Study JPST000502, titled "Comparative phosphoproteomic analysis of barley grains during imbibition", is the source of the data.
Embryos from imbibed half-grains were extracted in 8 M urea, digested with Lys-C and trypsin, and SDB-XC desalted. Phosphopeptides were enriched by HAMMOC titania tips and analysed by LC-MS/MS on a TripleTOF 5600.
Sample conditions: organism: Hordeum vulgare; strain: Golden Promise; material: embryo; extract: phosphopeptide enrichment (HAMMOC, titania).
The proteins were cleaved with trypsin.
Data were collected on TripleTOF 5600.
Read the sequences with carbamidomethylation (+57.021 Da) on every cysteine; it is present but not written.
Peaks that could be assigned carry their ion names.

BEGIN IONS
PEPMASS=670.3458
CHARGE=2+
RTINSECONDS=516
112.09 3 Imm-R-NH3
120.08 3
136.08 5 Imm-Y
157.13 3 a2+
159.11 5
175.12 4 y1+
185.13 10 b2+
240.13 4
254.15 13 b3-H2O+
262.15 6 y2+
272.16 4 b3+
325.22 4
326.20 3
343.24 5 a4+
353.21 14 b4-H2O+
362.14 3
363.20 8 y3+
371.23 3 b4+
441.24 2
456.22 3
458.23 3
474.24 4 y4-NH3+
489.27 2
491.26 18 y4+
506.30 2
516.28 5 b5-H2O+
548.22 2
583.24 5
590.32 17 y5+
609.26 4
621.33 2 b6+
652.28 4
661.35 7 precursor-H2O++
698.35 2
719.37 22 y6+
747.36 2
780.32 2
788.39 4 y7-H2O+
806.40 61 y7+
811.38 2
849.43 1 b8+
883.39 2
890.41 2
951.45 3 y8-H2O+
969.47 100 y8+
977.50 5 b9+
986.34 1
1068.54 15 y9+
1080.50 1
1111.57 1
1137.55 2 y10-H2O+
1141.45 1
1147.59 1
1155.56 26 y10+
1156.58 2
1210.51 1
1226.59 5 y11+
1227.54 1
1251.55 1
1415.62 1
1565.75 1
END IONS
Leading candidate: LASVYSEVQTSR, probability 0.99
Formula: C57H94N16O21
Calculated mass: 1338.6779 Da
Share of listed intensity explained: 84%
Bonds covered: 11 of 11
Order taken from the database: none